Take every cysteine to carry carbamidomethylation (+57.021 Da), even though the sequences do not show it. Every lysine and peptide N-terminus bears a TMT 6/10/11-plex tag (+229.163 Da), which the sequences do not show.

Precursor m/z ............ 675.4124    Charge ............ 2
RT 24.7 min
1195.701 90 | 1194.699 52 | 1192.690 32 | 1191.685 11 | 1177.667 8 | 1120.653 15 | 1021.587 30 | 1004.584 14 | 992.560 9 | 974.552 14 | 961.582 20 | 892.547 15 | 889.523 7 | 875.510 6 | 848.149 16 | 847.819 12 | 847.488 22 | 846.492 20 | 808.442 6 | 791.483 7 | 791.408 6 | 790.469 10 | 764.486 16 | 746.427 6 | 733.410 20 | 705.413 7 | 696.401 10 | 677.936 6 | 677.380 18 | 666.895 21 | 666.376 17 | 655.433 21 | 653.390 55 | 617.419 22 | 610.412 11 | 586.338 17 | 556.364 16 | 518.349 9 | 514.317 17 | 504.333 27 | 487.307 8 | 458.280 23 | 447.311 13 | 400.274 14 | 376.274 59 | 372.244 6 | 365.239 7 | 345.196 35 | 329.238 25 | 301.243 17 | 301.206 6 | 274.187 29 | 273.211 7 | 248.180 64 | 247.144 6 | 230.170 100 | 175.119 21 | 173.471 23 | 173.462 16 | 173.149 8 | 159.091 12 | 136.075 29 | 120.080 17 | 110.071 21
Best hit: VEQFLQK, 99%
Elemental formula: C57[13C]8H106N12[15N]2O16
Mass error: -1.3 ppm
Explained intensity: 37%
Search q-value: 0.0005
From protein: RNA helicase (CTHT_0047360, G0S9V9)
Location: 400-406
Taxon: Chaetomium thermophilum
Observed mass: 1348.810 Da
Explained peaks:
- 120.080: imm. F
- 230.170: cleaved tag
- 301.243: a1
- 329.238: b1
- 376.274: y1
- 458.280: b2
- 487.307: y2-NH3
- 504.333: y2
- 586.338: b3
- 617.419: y3
- 666.895: parent-NH3 2+
- 705.413: a4
- 733.410: b4
- 764.486: y4
- 846.492: b5
- 847.488: b5 13C
- 875.510: y5-NH3
- 892.547: y5
- 974.552: b6
- 1021.587: y6

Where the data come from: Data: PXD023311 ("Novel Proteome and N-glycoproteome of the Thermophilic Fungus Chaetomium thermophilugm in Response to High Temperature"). The specimen is from Thermochaetoides thermophila. Cleavage enzyme: trypsin. MS/MS on Q Exactive Plus, fragmentation by HCD.